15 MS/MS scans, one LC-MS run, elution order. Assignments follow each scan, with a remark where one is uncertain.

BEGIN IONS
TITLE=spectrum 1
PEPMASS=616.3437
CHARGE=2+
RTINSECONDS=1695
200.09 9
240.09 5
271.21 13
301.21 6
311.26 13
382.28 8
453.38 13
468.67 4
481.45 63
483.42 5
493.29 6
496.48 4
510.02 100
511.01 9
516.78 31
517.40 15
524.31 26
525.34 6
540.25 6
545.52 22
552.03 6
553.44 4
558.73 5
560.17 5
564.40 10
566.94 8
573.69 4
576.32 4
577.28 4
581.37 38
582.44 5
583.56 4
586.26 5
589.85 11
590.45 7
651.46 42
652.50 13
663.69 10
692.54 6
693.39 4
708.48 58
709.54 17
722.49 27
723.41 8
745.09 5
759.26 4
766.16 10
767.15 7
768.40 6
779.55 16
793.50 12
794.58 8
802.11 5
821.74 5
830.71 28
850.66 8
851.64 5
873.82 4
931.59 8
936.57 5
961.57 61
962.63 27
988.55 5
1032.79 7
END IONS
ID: [+57.0215]-AAAPAAAPAPAAPK
Chance of being right: 0.85
Other contenders: anything else (0.15)
Calculated monoisotopic mass: 1230.6721 Da
Bond coverage: 7 of 13
Taxon: Drosophila melanogaster
Assigned peaks:
481.45 y11++
961.57 y11+
651.46 y7+
581.37 b7+
516.78 y12++
722.49 y8+
962.63 y11+ 13C
271.21 b3+
652.50 y7+ 13C
793.50 y9+
200.09 b2+
794.58 y9+ 13C
723.41 y8+ 13C
483.42 y5+
988.55 b12+
582.44 b7+ 13C

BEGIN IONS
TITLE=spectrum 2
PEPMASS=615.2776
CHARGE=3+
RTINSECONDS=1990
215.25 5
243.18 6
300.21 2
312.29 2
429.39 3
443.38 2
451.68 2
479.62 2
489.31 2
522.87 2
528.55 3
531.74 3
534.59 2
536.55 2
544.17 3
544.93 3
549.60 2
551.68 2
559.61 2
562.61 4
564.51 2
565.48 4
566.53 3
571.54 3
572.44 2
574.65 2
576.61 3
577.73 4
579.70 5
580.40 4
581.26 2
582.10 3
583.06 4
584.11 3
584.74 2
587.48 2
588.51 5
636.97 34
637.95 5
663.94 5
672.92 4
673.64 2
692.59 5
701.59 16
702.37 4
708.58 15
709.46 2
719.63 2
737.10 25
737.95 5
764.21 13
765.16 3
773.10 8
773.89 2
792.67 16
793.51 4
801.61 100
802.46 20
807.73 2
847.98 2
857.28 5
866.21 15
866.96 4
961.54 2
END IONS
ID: LEEAEGGAEH[+57.0215]QFEANR
Chance of being right: 0.60
Other contenders: LEEAEGGAE[+57.0215]HQFEANR (0.10); anything else (0.30)
Localization is not certain.
Assigned peaks for the first candidate:
801.61 y14++
636.97 y11++
737.10 y13++
701.59 y12++
792.67 y14-H2O++ or y14-NH3++
866.21 y15++
764.21 y6+
243.18 b2+
765.16 y6+ 13C
489.31 y4+

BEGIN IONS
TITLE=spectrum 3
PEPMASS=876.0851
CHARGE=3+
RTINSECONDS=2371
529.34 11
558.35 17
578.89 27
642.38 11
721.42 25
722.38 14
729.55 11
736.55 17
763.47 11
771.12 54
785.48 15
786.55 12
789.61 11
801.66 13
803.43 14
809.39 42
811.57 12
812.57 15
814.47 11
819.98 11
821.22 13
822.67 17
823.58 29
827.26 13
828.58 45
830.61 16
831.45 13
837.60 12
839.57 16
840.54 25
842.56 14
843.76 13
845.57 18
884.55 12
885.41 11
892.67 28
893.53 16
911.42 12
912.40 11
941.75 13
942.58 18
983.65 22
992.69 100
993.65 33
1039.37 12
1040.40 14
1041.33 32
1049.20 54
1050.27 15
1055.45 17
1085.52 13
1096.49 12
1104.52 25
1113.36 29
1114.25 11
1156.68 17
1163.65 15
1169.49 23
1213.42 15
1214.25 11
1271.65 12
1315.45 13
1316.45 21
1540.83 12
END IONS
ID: AEAEQITVKDGPDDTGNYYTRPGK isolated at M+1
Chance of being right: 0.99
Calculated monoisotopic mass: 2624.2354 Da
Bond coverage: 14 of 23
Taxon: Drosophila melanogaster
Assigned peaks:
992.69 y18++
771.12 y14++
1049.20 y19++
828.58 y15++
809.39 y22+++
1113.36 y20++
892.67 y16++
578.89 y10++
721.42 y6+
1055.45 y9+
558.35 y5+
1156.68 y10+
1213.42 y22++
842.56 b8+
722.38 y6+ 13C
1085.52 b10+
827.26 b23+++
884.55 y7+
1271.65 y11+
1540.83 y14+
642.38 b6+
814.47 b16++ or a8+
529.34 b5+

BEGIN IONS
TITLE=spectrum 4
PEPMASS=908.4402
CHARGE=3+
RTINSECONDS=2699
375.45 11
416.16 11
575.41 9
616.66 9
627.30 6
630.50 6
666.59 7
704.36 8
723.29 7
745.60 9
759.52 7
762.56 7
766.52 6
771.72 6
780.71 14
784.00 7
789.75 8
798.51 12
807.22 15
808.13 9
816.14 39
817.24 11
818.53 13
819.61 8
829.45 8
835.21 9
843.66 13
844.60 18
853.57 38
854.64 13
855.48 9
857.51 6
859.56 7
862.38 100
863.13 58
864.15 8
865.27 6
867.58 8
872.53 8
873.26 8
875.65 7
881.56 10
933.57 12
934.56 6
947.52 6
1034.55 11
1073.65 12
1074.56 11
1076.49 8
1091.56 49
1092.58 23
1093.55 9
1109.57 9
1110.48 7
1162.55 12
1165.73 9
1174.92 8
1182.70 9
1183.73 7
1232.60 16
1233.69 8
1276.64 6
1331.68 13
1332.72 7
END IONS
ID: LSDGTSRTEEGVVNNAGTDNESISIR isolated at M+2
Chance of being right: 0.99
Calculated monoisotopic mass: 2720.2849 Da
Bond coverage: 13 of 25
Taxon: Drosophila melanogaster
Assigned peaks:
1091.56 y10+
816.14 b16++
1092.58 y10+ 13C
844.60 b17++
1232.60 b12+
780.71 b15++
818.53 y7+ or b8+
1331.68 b13+
1162.55 y11+
1073.65 y10-H2O+
933.57 y8+
375.45 y3+
1034.55 y9+
575.41 y5+
745.60 y14++
1233.69 b12+ 13C
1174.92 y22++
1076.49 b10+
704.36 y6+
666.59 b13++
1332.72 b13+ 13C
784.00 y22+++
723.29 b14++
934.56 y8+ 13C
947.52 b9+
1276.64 y12+

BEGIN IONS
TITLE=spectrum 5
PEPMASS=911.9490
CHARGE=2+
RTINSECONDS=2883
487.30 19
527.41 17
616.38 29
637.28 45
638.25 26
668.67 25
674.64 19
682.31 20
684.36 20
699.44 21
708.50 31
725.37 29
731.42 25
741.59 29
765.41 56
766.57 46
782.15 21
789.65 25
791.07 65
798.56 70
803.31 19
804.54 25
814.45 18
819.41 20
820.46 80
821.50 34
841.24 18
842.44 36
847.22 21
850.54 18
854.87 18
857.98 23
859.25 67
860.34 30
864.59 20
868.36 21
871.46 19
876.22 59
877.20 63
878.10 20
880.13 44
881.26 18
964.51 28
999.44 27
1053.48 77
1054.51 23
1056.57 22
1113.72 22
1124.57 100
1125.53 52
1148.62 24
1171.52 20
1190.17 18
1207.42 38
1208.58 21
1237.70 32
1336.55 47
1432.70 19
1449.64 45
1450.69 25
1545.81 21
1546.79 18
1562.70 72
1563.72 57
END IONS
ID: NLNDEIAH[+57.0215]QDELINK
Chance of being right: 0.90
Calculated monoisotopic mass: 1821.8857 Da
Bond coverage: 12 of 14
Assigned peaks:
1124.57 y9+
1053.48 y8+
1562.70 b13+
798.56 y13++
859.25 y7+
1563.72 b13+ 13C
1125.53 y9+ 13C
1336.55 b11+
1449.64 b12+
1207.42 b10+
1237.70 y10+
860.34 y7+ 13C
725.37 b12++
616.38 y5+
741.59 y12++
964.51 b8+
731.42 y6+
1450.69 b12+ 13C
1054.51 y8+ 13C
1208.58 b10+ 13C
699.44 b6+
682.31 b6-NH3+
487.30 y4+
1432.70 b12-NH3+
854.87 y14++
527.41 y8++

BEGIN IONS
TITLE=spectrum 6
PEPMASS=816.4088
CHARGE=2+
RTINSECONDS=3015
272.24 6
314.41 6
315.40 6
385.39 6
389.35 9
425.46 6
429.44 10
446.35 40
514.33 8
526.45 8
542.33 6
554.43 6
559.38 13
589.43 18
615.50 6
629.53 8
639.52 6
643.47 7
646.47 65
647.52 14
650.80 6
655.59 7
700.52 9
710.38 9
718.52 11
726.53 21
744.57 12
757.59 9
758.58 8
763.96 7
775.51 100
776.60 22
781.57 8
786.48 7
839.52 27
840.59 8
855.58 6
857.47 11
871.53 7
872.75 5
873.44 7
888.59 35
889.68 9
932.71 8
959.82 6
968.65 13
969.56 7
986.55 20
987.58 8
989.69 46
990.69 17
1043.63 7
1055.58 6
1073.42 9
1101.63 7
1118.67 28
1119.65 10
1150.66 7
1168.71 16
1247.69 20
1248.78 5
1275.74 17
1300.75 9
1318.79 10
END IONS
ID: LAEAEETIESLNQK[+57.0215]
Chance of being right: 0.35
Other contenders: anything else (0.65)
Assigned peaks:
775.51 y6+
646.47 y5+
989.69 y8+
446.35 y3+
888.59 y7+
1118.67 y9+
839.52 b8-H2O+
776.60 y6+ 13C
726.53 b7-H2O+
986.55 b9+
1247.69 y10+
990.69 y8+ 13C
1168.71 b11-H2O+
647.52 y5+ 13C
968.65 b9-H2O+
559.38 y4+
744.57 b7+
857.47 b8+
1318.79 y11+
1119.65 y9+ 13C
1300.75 b12+
889.68 y7+ 13C
757.59 y6-H2O+
629.53 y5-NH3+
514.33 b5+
840.59 b8-H2O+ 13C
987.58 b9+ 13C
1101.63 y9-NH3+
871.53 y7-NH3+
643.47 b6+
542.33 y4-NH3+
385.39 b4+
1055.58 b10-H2O+
1248.78 y10+ 13C

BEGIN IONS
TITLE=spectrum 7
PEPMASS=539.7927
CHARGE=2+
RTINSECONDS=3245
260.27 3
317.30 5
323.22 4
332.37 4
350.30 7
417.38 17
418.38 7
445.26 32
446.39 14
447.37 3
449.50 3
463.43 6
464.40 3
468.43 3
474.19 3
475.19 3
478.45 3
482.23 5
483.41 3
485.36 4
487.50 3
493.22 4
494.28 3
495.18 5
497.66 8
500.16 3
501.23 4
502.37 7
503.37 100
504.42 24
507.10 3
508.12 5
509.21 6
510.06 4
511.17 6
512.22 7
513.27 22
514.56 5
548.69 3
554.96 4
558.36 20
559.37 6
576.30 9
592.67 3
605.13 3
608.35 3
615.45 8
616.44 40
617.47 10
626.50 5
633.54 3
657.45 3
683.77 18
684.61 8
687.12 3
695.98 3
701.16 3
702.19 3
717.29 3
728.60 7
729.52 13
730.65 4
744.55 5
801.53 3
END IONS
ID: EGYLLGE[+57.0215]IK
Chance of being right: 0.70
Other contenders: anything else (0.30)
Assigned peaks:
503.37 y4+
616.44 y5+
445.26 b4-H2O+
504.42 y4+ 13C
558.36 b5-H2O+
446.39 y3+
729.52 y6+
617.47 y5+ 13C
576.30 b5+
615.45 b6-H2O+
350.30 b3+
559.37 b5-H2O+ 13C
730.65 y6+ 13C
485.36 y4-H2O+
447.37 y3+ 13C
801.53 b7-H2O+
260.27 y2+

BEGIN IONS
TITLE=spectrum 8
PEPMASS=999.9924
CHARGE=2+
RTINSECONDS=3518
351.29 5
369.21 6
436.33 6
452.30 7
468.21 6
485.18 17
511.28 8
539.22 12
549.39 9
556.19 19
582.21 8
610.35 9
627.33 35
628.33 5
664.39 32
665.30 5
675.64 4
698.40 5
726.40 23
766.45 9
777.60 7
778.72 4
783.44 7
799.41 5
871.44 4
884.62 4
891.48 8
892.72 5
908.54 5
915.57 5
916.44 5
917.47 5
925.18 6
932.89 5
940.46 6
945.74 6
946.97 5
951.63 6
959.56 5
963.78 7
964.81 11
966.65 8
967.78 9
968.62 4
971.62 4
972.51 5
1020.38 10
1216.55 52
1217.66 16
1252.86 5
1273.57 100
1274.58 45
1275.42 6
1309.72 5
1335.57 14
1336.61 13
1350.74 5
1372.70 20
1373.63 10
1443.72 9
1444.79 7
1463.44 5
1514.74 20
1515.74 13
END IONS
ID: [+57.0215]-C[+57.0215]PAVAAVGPVENLPDYNR
Chance of being right: 0.55
Other contenders: anything else (0.45)
Assigned peaks:
1273.57 y11+
1216.55 y10+
1274.58 y11+ 13C
627.33 b6+
664.39 y5+
726.40 b7+
1372.70 y12+
1514.74 y14+
556.19 b5+
485.18 b4+
1217.66 y10+ 13C
1335.57 b13+
1515.74 y14+ 13C
1336.61 b13+ 13C
539.22 b5-NH3+
1020.38 y8+
1373.63 y12+ 13C
1443.72 y13+
891.48 y7+ or y17++
452.30 y3+
1444.79 y13+ 13C
783.44 b8+
468.21 b4-NH3+
628.33 b6+ 13C
698.40 a7+
665.30 y5+ 13C

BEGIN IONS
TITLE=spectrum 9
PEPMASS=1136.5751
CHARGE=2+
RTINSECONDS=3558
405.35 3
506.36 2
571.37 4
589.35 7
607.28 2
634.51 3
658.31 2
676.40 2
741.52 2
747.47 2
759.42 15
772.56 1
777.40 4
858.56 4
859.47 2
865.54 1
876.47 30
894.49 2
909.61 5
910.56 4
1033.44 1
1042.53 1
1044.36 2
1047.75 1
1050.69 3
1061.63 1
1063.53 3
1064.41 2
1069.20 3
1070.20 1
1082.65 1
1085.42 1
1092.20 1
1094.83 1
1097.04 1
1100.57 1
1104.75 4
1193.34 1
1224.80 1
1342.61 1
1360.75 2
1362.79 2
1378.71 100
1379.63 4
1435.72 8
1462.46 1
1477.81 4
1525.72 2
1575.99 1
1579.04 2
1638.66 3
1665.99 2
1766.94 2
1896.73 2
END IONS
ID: [+57.0215]-TFVTTSTVPGSQVYIQETTR
Chance of being right: 0.65
Other contenders: anything else (0.35)
Assigned peaks:
1378.71 y12+
876.47 b8-H2O+
589.35 b5-H2O+
1379.63 y12+ 13C
1477.81 y13+
777.40 b7-H2O+
910.56 y7+
634.51 y5+
405.35 b3+
747.47 y6+
1362.79 b13+

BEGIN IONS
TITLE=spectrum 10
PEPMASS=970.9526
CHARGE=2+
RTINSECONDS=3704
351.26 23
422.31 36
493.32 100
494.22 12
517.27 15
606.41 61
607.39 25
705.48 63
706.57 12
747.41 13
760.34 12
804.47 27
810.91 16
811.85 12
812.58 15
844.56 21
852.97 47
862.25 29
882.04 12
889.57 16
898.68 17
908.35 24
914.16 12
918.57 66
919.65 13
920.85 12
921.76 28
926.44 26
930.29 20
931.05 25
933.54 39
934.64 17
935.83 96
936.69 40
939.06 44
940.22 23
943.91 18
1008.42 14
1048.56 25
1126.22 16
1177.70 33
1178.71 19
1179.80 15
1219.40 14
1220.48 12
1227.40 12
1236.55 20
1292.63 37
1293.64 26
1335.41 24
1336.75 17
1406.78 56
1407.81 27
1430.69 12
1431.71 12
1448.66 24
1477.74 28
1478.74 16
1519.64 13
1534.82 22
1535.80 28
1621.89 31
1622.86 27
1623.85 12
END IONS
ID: not identified

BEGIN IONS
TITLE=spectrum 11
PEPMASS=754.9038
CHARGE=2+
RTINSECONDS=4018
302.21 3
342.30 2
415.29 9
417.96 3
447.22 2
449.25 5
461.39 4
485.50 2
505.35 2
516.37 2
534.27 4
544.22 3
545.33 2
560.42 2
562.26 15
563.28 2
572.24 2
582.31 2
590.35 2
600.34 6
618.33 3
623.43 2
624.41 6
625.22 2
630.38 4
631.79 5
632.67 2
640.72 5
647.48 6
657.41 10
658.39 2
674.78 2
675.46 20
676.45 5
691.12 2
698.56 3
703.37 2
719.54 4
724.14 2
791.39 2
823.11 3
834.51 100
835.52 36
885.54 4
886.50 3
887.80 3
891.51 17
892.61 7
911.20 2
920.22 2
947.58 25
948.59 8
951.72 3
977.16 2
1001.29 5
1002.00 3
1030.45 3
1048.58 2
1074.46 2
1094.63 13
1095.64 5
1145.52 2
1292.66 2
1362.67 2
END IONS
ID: no reliable match

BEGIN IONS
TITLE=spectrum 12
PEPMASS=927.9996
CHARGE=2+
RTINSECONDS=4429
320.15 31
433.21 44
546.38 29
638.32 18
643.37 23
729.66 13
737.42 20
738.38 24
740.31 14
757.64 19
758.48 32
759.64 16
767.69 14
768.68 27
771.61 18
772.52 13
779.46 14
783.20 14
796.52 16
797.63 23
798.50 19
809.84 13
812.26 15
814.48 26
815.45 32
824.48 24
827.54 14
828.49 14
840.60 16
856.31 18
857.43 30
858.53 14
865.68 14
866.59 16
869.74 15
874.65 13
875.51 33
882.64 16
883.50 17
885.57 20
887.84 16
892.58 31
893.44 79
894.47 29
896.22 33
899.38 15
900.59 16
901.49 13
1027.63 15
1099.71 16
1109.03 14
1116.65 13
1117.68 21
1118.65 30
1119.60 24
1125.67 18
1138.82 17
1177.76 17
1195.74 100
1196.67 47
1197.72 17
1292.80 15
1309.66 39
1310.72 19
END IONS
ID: [+27.9949]-YQILNPAGIVGVDDPKK
Chance of being right: 0.85
Other contenders: anything else (0.15)
Calculated monoisotopic mass: 1853.9887 Da
Bond coverage: 8 of 16
Taxon: Drosophila melanogaster
Assigned peaks:
1195.74 y12+
1196.67 y12+ 13C
433.21 b3+
1309.66 y13+
758.48 y7+
320.15 b2+
857.43 y8+
546.38 b4+
768.68 y15++
643.37 b5-NH3+
885.57 b8+
1310.72 y13+ 13C
759.64 y7+ 13C
1027.63 y10+
828.49 b7+
858.53 y8+ 13C
740.31 b6-NH3+

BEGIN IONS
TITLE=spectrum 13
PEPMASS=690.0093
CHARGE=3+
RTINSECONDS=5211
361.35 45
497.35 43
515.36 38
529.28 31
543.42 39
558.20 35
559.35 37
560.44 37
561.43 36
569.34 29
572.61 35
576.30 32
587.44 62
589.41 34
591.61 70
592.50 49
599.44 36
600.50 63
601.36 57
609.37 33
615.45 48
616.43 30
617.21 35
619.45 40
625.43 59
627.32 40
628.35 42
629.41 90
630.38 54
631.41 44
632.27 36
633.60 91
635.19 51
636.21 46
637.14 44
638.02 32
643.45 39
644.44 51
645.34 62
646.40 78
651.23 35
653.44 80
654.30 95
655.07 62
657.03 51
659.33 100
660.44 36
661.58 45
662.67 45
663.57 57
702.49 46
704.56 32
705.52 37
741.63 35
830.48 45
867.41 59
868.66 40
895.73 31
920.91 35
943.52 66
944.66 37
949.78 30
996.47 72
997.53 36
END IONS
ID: RSDLDDQLKEYITEWR isolated at M+1
Chance of being right: 0.99
Calculated monoisotopic mass: 2066.0069 Da
Bond coverage: 8 of 15
Assigned peaks:
996.47 y7+
943.52 b8+
587.44 b5+
867.41 y6+
702.49 b6+
830.48 b7+
361.35 y2+
619.45 y9++
944.66 b8+ 13C
997.53 y7+ 13C
704.56 y5+
569.34 b5-H2O+

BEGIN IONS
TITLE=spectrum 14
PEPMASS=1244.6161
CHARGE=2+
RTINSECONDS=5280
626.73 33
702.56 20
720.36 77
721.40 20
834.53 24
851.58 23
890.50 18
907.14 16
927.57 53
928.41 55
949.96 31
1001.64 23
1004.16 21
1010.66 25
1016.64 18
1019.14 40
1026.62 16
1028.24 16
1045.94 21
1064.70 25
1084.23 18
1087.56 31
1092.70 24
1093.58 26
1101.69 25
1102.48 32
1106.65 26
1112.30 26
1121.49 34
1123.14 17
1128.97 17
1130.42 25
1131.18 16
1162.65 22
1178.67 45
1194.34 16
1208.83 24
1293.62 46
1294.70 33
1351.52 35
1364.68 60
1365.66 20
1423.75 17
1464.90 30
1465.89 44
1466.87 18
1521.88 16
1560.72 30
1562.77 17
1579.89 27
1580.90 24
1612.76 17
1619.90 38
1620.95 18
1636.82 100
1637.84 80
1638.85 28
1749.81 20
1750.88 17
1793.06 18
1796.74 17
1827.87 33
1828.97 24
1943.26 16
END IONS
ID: ELYGQFLGNTADNHPAVNLFGPL isolated at M+1
Chance of being right: 0.98
Calculated monoisotopic mass: 2486.2230 Da
Bond coverage: 13 of 22
Taxon: Drosophila melanogaster
Assigned peaks:
1636.82 y16+
1637.84 y16+ 13C
720.36 b6-H2O+
1364.68 y13+
927.57 y9+
1293.62 y12+
1178.67 y11+
1465.89 y14+
1827.87 b17+
1294.70 y12+ 13C
1560.72 b14+
1579.89 y15+
1106.65 b10-NH3+
1101.69 b20++
1064.70 y10+
1828.97 b17+ 13C
1580.90 y15+ 13C
834.53 b7-NH3+
851.58 b7+
1004.16 y19-H2O++
1749.81 y17+
1365.66 y13+ 13C
890.50 b8-H2O+
1466.87 y14+ 13C
1423.75 b13+
1750.88 y17+ 13C
1123.14 y21++
1562.77 y15-NH3+
1028.24 b19++

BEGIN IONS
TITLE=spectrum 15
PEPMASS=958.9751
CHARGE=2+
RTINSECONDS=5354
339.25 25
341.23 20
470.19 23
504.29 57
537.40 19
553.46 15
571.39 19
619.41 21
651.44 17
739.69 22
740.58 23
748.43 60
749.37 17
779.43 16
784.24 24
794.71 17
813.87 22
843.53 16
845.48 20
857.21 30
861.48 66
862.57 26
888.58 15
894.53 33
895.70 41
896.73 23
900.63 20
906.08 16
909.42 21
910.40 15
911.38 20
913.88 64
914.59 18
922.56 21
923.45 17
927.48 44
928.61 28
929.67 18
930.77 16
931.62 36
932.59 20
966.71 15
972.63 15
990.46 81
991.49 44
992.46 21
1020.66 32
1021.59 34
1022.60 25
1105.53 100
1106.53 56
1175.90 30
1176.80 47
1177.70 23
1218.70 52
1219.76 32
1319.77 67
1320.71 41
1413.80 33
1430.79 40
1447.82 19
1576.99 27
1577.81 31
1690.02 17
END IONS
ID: [+27.9949]-AKLEQTLDELEDSLER
Chance of being right: 0.90
Calculated monoisotopic mass: 1915.9375 Da
Bond coverage: 11 of 15
Assigned peaks:
1105.53 y9+
990.46 y8+
1319.77 y11+
861.48 y7+
748.43 y6+
504.29 y4+
1106.53 y9+ 13C
1218.70 y10+
927.48 b8+
991.49 y8+ 13C
1320.71 y11+ 13C
1413.80 b12+
1219.76 y10+ 13C
928.61 b8+ 13C
862.57 y7+ 13C
470.19 b4+
909.42 b8-H2O+ or y15++
619.41 y5+
900.63 y15-H2O++
341.23 b3+
845.48 y14++
1447.82 y12+
749.37 y6+ 13C
651.44 y11-H2O++
843.53 y7-H2O+
553.46 y9++

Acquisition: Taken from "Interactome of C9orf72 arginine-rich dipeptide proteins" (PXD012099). Species of origin: Drosophila melanogaster. Sample details: material: brain (adult neurons); genotype: elavGS-driven polyPR (90-100 repeats) with GSTAP tag; treatment: bait: polyPR; extract: tandem affinity purification (GSTAP). Enzyme: trypsin. Setup: LTQ Orbitrap Velos, CID. Fragments were measured at unit resolution, so match them within 0.5 m/z.